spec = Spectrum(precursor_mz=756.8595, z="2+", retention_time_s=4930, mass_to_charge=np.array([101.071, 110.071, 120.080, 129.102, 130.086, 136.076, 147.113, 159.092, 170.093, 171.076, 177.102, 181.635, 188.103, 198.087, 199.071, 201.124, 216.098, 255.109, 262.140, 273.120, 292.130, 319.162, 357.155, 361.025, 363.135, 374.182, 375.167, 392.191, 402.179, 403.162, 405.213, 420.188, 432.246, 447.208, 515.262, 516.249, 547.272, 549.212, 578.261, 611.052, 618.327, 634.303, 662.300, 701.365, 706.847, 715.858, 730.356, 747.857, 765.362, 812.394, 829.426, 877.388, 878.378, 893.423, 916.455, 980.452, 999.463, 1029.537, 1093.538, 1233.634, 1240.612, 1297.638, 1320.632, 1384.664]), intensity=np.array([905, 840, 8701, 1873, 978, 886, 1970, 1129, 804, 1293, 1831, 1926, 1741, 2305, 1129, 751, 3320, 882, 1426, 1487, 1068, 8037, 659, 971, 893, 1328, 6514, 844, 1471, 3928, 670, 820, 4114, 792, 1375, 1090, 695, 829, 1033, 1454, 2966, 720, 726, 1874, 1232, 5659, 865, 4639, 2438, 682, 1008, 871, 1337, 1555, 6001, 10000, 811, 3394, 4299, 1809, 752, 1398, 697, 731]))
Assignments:
m/z 147.113: y1
m/z 262.140: y2
m/z 319.162: y3
m/z 432.246: y4
m/z 618.327: y5
m/z 765.362: y6
m/z 893.423: y7
m/z 447.208: y7++
m/z 980.452: y8
m/z 1093.538: y9
m/z 547.272: y9++
m/z 1240.612: y10
m/z 1297.638: y11
m/z 1384.664: y12
m/z 216.098: b2
m/z 273.120: b3
m/z 420.188: b4
m/z 129.102: y1-H2O
m/z 130.086: y1-NH3
m/z 701.365: y6-CH4SO
m/z 374.182: y6-H2O++
m/z 829.426: y7-CH4SO
m/z 916.455: y8-CH4SO
m/z 1029.537: y9-CH4SO
m/z 1233.634: y11-CH4SO
m/z 198.087: b2-H2O
m/z 199.071: b2-NH3
m/z 255.109: b3-H2O
m/z 402.179: b4-H2O
m/z 403.162: b4-NH3
m/z 515.262: b5-H2O
m/z 516.249: b5-NH3
m/z 730.356: b7-H2O
m/z 877.388: b8-H2O
m/z 878.378: b8-NH3
m/z 101.071: a1
m/z 188.103: a2
m/z 392.191: a4
m/z 747.857: p-H2O++
m/z 201.124: int LS
m/z 292.130: int SGF
m/z 363.135: int SQM[Oxidation]
m/z 405.213: int SGFL
m/z 549.212: int SQM[Oxidation]W
m/z 120.080: imm(F)
m/z 159.092: imm(W)
Suggested sequence: QSGFLSQM[Oxidation]WIGDK (confidence 99%)
PTMs: oxidation on M8
Theoretical neutral mass: 1511.7079 Da
Precursor error: -2.3 ppm
Backbone bonds with an ion: 12 of 12
Precursor neutral mass: 1511.704 Da
Order not fixed by the main ion series: none

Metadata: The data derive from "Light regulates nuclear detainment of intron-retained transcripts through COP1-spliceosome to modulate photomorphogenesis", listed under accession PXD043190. Origin (species): Arabidopsis thaliana. Recorded for this sample: genotype: DCS3 overexpression (HA tag); treatment: immunoprecipitation bait DCS3 (HA tag). Proteolysis was carried out with trypsin. Spectra from Orbitrap Fusion, fragmentation method HCD.